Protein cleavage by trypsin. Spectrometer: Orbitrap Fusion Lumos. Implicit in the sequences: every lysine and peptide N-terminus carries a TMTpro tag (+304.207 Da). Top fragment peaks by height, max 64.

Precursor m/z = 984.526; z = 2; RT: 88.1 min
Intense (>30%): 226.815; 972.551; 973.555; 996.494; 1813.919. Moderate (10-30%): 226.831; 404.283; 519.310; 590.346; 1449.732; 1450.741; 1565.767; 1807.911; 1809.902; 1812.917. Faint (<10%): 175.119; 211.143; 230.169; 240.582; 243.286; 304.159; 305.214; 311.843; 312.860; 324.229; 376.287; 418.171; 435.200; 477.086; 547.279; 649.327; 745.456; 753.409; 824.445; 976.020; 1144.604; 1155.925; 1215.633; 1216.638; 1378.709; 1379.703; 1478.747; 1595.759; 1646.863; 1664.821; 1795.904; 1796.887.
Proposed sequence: VDAYAGDPILTLMER
Match probability: 99%
Runners-up: nothing close
Molecular formula: C81[13C]7H143N19[15N]2O27S
Matched intensity: 61%
Backbone bonds with an ion: 10 of 14
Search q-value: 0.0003
Measured neutral mass: 1967.037 Da
Ion assignments:
175.119  y1
211.143  internal PI
304.159  y2
305.214  tag ion
324.229  internal PIL
376.287  a1
404.283  b1
418.171  y3-NH3
435.200  y3
519.310  b2
590.346  b3
649.327  y5
753.409  b4
824.445  b5
972.551  y8
973.555  y8 isotope
976.020  precursor-NH3²⁺
996.494  b7
1144.604  y10
1215.633  y11
1378.709  y12
1379.703  y12 isotope
1449.732  y13
1646.863  b13-H2O